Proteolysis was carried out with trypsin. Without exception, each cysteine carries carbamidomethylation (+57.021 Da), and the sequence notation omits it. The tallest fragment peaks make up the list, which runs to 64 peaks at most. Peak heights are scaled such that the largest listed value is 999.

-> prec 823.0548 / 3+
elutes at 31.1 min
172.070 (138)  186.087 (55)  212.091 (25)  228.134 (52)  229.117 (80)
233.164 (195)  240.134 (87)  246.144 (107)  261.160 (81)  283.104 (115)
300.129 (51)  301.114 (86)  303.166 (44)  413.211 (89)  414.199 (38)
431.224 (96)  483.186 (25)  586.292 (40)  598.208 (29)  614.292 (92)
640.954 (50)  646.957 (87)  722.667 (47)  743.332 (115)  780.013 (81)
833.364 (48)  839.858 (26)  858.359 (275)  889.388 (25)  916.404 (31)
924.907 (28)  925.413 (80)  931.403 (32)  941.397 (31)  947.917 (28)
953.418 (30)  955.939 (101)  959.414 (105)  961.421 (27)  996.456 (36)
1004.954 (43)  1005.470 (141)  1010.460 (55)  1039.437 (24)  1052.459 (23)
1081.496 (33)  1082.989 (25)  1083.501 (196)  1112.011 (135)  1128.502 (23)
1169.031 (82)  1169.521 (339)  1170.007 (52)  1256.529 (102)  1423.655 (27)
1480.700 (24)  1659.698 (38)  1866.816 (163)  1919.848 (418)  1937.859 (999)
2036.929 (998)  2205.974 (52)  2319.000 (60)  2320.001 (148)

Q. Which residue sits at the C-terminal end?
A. It is leucine or isoleucine (L/I).

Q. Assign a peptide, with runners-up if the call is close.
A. FLSEHEDTPAEHRDTTAVQGNL [high, 99%]

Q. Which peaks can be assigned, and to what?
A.
| m/z | ion |
|---|---|
| 1937.86 | b17 |
| 2036.93 | b18 |
| 1919.85 | b17-H2O |
| 858.36 | b7 |
| 233.16 | a2 |
| 1866.82 | b16 |
| 2320.00 | b21-NH3 iso1 |
| 172.07 | int. GN |
| 743.33 | b6 |
| 246.14 | y2 |
| 959.41 | b8 |
| 1256.53 | b11 |
| 431.22 | y4 |
| 614.29 | b5 |
| 413.21 | y4-H2O |
| 261.16 | b2 |
| 229.12 | y2-NH3 |
| 925.41 | b16-NH3++ |
| 2319.00 | b21-NH3 |
| 1010.46 | b18-NH3++ |
| 186.09 | int. QG |
| 228.13 | y2-H2O |
| 300.13 | int. QGN |
| 303.17 | y3 |
| 586.29 | a5 |
| 414.20 | y4-NH3 |
| 941.40 | b8-H2O |
| 924.91 | b16-H2O++ |
| 483.19 | int. SEHE |
| 1082.99 | b19++ |

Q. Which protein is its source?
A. Thioredoxin reductase (SMACR_01623, A0A8S9A557), residues 313 to 334.